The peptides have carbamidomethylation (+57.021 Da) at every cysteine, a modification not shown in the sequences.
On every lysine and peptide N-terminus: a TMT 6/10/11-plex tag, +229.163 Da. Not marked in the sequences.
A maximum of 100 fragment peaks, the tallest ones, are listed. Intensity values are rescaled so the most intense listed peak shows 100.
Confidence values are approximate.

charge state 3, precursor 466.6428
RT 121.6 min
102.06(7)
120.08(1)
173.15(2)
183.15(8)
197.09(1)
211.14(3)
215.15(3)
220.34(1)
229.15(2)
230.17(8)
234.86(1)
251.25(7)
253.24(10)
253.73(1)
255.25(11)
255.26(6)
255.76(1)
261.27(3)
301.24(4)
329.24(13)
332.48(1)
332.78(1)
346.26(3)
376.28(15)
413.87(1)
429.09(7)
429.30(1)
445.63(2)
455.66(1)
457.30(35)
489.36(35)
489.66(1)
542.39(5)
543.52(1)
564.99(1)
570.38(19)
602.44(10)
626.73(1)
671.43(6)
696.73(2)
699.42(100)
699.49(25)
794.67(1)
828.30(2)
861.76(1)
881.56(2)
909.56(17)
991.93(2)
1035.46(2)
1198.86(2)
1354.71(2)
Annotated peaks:
imm(E): 102.06
int PI-CO: 183.15
int PI: 211.14
tag ion: 230.17
a1: 301.24
b1: 329.24
y1: 376.28
a2: 429.30
b2: 457.30
y2: 489.36
a3: 542.39
b3: 570.38
y3: 602.44
a4: 671.43
b4: 699.42
y4: 699.49
a6: 881.56
b6: 909.56
Top candidate: VQLEPIIK
Estimated probability: 99%
Molecular formula: C60[13C]8H118N12[15N]2O16
Error: +0.5 ppm
Share of listed intensity explained: 78%
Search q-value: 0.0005
Taxon: Cyprinodon variegatus
Neutral mass: 1396.907 Da
Residues whose order the peaks leave open: none

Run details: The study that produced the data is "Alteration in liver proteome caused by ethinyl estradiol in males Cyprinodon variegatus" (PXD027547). The sample analysed here came from Cyprinodon variegatus. Conditions of this sample: run type: fraction series; material: liver; sex: male; TMT mix: 5 ethinyl estradiol 100 ng/L pools and 5 solvent control (DMSO) pools; time: 7 days exposure. The protein sample was treated with trypsin for digestion. Recorded on LTQ Orbitrap Elite.